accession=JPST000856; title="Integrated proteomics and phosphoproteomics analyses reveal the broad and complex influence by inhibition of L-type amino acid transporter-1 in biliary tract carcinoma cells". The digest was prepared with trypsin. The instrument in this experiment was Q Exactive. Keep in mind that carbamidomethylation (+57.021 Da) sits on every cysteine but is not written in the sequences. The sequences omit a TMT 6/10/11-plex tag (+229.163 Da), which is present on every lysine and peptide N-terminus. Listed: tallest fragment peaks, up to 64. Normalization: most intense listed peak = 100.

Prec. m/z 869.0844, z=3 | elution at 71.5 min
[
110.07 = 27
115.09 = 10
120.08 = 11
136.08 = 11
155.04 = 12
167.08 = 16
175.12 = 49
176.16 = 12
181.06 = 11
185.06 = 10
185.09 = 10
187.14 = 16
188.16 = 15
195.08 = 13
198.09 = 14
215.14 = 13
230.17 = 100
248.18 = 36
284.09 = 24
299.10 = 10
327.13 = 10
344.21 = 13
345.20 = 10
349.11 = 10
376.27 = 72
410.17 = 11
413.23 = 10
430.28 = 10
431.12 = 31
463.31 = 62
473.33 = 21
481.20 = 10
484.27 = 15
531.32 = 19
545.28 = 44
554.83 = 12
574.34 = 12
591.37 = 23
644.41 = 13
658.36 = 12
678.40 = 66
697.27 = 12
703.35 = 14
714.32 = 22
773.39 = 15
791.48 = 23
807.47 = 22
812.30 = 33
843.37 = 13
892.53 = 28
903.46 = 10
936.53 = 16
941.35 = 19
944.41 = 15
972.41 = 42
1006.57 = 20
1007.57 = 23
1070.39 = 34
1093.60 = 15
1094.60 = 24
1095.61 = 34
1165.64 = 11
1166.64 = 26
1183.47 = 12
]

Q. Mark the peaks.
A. 230.17: whole tag, 344.21: b1, 376.27: y1, 413.23: b2-H3PO4, 463.31: y2, 484.27: b3-H3PO4, 574.34: y3-NH3, 591.37: y3, 678.40: y4, 697.27: b4, 714.32: b5-H3PO4, 791.48: y5, 812.30: b5, 843.37: b6-H3PO4, 892.53: y6, 941.35: b6, 972.41: b7-H3PO4, 1070.39: b7, 1183.47: b8

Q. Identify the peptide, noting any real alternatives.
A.
  NS[+79.9663]ADDEELTNDSLTLSQSK, probability 99%

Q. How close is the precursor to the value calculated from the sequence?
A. The mass error is +4.0 ppm, as the calculated m/z is 869.0809.

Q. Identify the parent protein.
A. PHD finger protein 14 (PHF14, O94880), residues 279 to 297.

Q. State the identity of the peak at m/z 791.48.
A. m/z 791.48: y5, the last 5 residues (LSQSK), charge 1+.

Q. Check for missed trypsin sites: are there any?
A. Zero missed sites.